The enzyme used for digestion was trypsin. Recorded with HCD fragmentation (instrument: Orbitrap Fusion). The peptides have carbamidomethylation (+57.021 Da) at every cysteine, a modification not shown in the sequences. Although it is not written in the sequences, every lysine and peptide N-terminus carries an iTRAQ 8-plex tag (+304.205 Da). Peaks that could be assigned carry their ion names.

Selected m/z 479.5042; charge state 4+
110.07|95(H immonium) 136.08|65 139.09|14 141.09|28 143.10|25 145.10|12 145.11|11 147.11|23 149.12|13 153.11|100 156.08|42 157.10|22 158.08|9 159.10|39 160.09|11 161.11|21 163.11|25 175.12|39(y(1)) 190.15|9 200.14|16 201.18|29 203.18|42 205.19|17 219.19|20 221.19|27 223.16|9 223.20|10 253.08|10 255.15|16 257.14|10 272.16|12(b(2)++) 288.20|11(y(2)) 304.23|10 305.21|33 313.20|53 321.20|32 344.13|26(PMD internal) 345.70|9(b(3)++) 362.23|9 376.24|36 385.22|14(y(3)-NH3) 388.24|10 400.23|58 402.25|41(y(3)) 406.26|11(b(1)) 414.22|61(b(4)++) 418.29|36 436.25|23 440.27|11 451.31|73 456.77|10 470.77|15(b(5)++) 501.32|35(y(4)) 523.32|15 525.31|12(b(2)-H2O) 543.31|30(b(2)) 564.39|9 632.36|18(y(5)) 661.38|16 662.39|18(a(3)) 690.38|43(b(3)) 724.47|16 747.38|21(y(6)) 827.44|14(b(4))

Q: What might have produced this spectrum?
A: THFHLPMDMVNIR - 99%

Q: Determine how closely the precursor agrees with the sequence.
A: From the calculated m/z, 479.5051, an error of -1.8 ppm follows.